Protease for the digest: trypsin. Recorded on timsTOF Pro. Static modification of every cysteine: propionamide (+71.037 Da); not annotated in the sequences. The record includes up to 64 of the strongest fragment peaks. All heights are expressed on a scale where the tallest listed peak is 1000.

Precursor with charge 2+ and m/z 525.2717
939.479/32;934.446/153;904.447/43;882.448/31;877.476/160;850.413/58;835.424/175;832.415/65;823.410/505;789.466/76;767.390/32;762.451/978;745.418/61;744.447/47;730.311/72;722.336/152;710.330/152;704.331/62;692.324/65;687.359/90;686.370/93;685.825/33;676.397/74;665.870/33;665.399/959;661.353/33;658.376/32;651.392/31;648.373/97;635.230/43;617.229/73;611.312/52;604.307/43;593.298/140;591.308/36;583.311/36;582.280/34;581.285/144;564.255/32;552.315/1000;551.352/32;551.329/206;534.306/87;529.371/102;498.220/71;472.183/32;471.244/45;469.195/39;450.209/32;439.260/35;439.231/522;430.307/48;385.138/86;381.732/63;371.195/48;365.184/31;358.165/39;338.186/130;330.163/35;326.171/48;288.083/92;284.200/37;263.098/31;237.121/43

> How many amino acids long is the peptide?
Number of residues: 9.

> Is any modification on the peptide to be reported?
Nope.

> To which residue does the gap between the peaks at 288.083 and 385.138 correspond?
Between the peaks lies a gap of 97.055, matching proline (P), for which the residue mass is 97.053.

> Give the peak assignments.
552.315 → y4
762.451 → y6
665.399 → y5
439.231 → y3
877.476 → y7
593.298 → b6-H2O
338.186 → y2
648.373 → y5-NH3
288.083 → b3
534.306 → y4-H2O
385.138 → b4
498.220 → b5
381.732 → y6++
326.171 → internal DPL
744.447 → y6-H2O

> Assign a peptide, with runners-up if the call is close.
GDDPLLTYR (0.99)

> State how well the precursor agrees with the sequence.
Using the theoretical m/z of 525.2667, one obtains an error of +9.4 ppm.

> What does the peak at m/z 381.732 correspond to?
m/z 381.732: y6++, the last 6 residues (PLLTYR), charge 2+.

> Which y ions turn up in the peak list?
y2, y3, y4, y5, y6 and y7.

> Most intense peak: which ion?
m/z 552.315 is due to y4, that is, the last 4 residues (LTYR), charge 1+.